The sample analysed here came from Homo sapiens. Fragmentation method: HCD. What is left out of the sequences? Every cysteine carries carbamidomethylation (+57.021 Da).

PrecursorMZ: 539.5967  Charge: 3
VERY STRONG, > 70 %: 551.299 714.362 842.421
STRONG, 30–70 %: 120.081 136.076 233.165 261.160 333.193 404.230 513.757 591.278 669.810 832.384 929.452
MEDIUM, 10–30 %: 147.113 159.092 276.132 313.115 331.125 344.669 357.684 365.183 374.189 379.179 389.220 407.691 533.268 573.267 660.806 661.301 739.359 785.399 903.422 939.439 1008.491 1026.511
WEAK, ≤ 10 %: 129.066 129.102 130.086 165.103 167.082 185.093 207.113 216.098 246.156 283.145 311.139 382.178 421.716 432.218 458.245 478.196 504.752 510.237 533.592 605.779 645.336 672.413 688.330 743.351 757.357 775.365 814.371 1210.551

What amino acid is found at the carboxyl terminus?
Lysine, written K.

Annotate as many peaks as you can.
842.421 = y(7)+ | 714.362 = y(5)+ | 551.299 = y(4)+ | 233.165 = a(2)+ | 591.278 = b(5)+ | 513.757 = y(9)++ | 136.076 = imm Y | 120.081 = imm F | 832.384 = b(8)+ | 333.193 = y(2)+ | 404.230 = y(3)+ | 929.452 = y(8)+ | 669.810 = y(12)-H2O++ | 261.160 = b(2)+ | 785.399 = y(6)+ | 903.422 = b(9)+ | 357.684 = y(5)++ | 331.125 = int. QSD | 389.220 = b(3)+ | 276.132 = int. FQ | 1026.511 = y(9)+ | 147.113 = y(1)+ | 573.267 = b(5)-H2O+ | 313.115 = int. QSD-H2O | 159.092 = imm W | 1008.491 = y(9)-H2O+ | 478.196 = int. FQSD | 504.752 = y(9)-H2O++ | 533.592 = prec-H2O+++ | 814.371 = b(8)-H2O+ | 283.145 = int. YF-CO | 688.330 = b(6)+ | 216.098 = int. QS | 167.082 = int. PS-H2O | 775.365 = b(7)+ | 1210.551 = y(11)-H2O+ | 743.351 = y(13)-H2O++ | 757.357 = b(7)-H2O+ | 421.716 = y(7)++ | 458.245 = b(4)-H2O+ | 130.086 = y(1)-NH3+ | 185.093 = int. PS | 605.779 = y(11)-H2O++ | 311.139 = int. YF | 129.102 = y(1)-H2O+ | 382.178 = int. AYF | 129.066 = int. GA

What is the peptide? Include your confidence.
LFQSDPSGAYFAWK 99%

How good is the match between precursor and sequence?
Taking 539.5963 as the calculated m/z, the error equals +0.7 ppm.

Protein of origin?
Proteasome subunit alpha type-2 (PSMA2, P25787), residues 146 to 159.

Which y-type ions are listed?
y1, y2, y3, y4, y5, y6, y7, y8 and y9.

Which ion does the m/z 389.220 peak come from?
m/z 389.220 corresponds to b(3)+, i.e. the first 3 residues (LFQ), charge 1+.